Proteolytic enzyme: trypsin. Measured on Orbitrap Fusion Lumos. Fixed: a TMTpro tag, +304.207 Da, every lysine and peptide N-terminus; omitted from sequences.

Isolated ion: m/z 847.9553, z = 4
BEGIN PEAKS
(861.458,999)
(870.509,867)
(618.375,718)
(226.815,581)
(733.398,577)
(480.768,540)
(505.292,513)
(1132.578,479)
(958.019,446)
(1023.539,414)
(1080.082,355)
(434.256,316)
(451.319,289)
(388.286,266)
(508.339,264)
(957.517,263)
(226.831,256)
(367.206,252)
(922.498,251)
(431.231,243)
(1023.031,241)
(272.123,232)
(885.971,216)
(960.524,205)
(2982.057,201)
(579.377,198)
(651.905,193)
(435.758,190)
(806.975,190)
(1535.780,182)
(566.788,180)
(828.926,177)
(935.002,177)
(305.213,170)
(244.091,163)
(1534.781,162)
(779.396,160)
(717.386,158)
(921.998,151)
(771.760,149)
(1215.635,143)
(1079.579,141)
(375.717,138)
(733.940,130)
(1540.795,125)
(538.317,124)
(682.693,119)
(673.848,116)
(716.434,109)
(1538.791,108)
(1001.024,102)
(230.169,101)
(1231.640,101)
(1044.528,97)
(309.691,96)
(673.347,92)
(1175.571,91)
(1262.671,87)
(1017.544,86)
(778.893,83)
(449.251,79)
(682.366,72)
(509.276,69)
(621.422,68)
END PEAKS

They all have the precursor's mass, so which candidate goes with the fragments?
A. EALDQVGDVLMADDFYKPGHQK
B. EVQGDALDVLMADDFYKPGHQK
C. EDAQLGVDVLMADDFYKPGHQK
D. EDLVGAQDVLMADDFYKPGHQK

The peptide is EALDQVGDVLMADDFYKPGHQK (A). Ion types: b and y; matched: 22 for A, 17 for B, 18 for C and 17 for D.

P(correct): 99%
What each peak is: y1 = 451.319; y2 = 579.377; y3 = 716.434; y5 = 870.509; y5^2+ = 435.758; y6^2+ = 651.905; y8^2+ = 806.975; y8^3+ = 538.317; y10^2+ = 921.998; y11^2+ = 957.517; y12^2+ = 1023.031; y12^3+ = 682.366; y13^2+ = 1079.579; b1 = 434.256; b2 = 505.292; b3 = 618.375; b4 = 733.398; b5 = 861.458; b6 = 960.524; b7 = 1017.544; b8 = 1132.578; b9 = 1231.640; DQ internal = 244.091; VGD internal = 272.123; cleaved tag = 305.213; y10^2+ iso1 = 922.498; y11^2+ iso1 = 958.019; y12^2+ iso1 = 1023.539; y13^2+ iso1 = 1080.082